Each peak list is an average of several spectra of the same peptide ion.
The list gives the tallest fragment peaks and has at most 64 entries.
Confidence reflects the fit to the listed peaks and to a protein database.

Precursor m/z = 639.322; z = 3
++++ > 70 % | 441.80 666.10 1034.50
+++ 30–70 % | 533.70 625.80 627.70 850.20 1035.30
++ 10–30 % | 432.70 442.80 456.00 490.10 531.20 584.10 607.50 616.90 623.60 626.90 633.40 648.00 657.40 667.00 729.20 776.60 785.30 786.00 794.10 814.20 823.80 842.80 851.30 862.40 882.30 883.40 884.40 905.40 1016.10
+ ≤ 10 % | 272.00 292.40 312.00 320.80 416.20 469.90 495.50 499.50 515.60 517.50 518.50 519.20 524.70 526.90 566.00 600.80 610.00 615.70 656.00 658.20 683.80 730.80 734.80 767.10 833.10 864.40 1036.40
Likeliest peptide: SPSPSPLPSPSPGSGPSAGPR
Confidence in the match: 90%
Modified residues: none
Formula: C82H130N24O29
Calculated mass: 1914.9436 Da
Explained intensity: 48%
Bonds covered: 5 of 20
From protein: SH3 and multiple ankyrin repeat domains protein 3 (Shank3, Q9JLU4)
Position in protein: 1646-1666
Taxon: Rattus norvegicus
Assignments:
292.40	y6^2
312.00	y3-NH3
432.70	y10-H2O^2
441.80	y10^2
456.00	b5
517.50	b11^2
524.70	y12-H2O^2
533.70	y12^2
584.10	y6
625.80	y14^2
633.40	precursor-H2O^3
666.10	b7
667.00	b7 isotope
730.80	y16^2
767.10	y9-H2O
785.30	y9 or b18-H2O^2
850.20	b9
851.30	b9 isotope
862.40	b20-H2O^2
882.30	y10
883.40	y10 isotope

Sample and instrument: The sample material stems from Rattus norvegicus. Acquired with CID fragmentation. Expect fragment mass errors of up to 0.5 m/z.